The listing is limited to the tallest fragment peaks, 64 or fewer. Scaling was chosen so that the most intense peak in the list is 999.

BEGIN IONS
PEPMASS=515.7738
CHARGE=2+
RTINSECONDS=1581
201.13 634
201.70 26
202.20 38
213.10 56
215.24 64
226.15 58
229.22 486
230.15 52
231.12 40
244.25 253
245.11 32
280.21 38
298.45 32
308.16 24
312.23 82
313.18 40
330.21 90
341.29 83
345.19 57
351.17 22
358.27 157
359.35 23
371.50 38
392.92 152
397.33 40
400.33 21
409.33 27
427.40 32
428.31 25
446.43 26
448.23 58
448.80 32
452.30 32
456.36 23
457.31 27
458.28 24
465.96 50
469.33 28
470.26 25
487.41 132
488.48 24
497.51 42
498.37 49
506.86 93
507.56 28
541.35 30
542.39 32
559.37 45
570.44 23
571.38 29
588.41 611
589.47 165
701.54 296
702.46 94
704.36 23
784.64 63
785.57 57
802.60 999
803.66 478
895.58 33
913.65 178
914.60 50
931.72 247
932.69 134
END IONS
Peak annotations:
244.25	y2
358.27	y3
487.41	y4
588.41	y5
701.54	y6
802.60	y7
931.72	y8
229.22	b2
330.21	b3
341.29	y3-NH3
469.33	y4-H2O
570.44	y5-H2O
571.38	y5-NH3
392.92	y7-H2O++
913.65	y8-H2O
312.23	b3-H2O
201.13	a2
506.86	parent-H2O++
359.35	y3 13C
488.48	y4 13C
589.47	y5 13C
702.46	y6 13C
803.66	y7 13C
932.69	y8 13C
Sequence: VETLTENPK [99%]
PTMs: none
Chemical formula: C44H75N11O17
Theoretical neutral mass: 1029.5342 Da
Precursor error: -1.2 ppm
Matched intensity: 78%
Bonds covered: 7 of 8
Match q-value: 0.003
Precursor neutral mass: 1029.533 Da
Specificity: one end was not made by the enzyme
Order taken from the database: P8-K9

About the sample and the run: Sample species: Arabidopsis thaliana. Conditions of this sample: genotype: DCS4 overexpression (Flag tag); treatment: immunoprecipitation bait DCS4 (Flag tag). Cleaved with trypsin. Precursors were fragmented using HCD; instrument: Orbitrap Fusion. Fragment masses are of low resolution, good to about 0.5 m/z.